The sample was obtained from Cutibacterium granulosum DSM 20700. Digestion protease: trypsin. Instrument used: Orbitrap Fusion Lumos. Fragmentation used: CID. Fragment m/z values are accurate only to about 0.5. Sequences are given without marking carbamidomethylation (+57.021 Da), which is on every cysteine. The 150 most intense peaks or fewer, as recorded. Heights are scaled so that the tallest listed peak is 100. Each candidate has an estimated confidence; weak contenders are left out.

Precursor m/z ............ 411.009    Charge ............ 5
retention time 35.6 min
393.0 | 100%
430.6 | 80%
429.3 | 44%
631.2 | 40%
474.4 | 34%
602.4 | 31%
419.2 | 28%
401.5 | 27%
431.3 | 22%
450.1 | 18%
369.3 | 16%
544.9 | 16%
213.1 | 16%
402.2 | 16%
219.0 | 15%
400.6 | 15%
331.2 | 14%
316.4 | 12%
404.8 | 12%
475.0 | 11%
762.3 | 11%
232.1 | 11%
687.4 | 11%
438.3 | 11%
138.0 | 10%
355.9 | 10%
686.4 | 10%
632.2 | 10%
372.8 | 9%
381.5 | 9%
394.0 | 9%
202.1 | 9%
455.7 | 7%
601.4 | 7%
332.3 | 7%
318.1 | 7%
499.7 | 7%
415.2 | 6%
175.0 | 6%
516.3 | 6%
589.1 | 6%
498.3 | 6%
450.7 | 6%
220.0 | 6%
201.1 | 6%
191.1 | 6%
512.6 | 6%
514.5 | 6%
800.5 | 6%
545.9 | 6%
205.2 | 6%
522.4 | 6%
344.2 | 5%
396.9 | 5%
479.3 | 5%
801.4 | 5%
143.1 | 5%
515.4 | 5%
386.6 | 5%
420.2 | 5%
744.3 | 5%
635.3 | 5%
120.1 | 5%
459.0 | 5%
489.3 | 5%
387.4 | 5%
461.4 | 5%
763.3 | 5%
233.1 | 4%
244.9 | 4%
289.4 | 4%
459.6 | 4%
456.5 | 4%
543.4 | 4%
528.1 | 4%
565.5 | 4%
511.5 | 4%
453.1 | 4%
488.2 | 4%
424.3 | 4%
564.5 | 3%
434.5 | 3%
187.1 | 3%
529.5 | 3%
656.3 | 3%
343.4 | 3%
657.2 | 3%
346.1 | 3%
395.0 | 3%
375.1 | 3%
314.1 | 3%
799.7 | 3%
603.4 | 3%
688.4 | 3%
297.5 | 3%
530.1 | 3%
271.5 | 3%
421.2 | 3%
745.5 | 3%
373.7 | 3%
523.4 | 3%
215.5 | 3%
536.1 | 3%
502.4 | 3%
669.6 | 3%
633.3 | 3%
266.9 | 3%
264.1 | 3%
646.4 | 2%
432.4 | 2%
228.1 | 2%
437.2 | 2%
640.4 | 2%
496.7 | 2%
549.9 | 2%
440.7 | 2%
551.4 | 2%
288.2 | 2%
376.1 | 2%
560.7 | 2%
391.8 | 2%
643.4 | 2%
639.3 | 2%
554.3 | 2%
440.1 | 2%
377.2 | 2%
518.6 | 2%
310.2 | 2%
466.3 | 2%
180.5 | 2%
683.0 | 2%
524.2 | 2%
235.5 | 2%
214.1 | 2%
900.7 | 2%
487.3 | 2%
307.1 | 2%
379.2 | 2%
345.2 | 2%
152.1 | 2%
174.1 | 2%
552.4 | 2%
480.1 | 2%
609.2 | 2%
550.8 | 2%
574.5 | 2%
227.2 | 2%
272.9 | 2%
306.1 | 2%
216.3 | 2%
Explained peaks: y11+++ at 393.0 | y12+++ at 430.6 | b6 at 631.2 | y13+++ at 474.4 | b4 at 419.2 | y15+++ at 544.9 | b2 at 219.0 | b7 at 762.3 | b8++ at 438.3 | b6 13C at 632.2 | b3 at 318.1 | b5 at 516.3 | b4 13C at 420.2 | b7 13C at 763.3
Assignment: SMVTPDMIGHTIGVHDGRK
Chance of being right: 99%
Close rivals: none
Intensity explained: 33%
Bond coverage: 7 of 18
Observed mass: 2050.009 Da
Order not fixed by the main ion series: S1-M2, G9-K19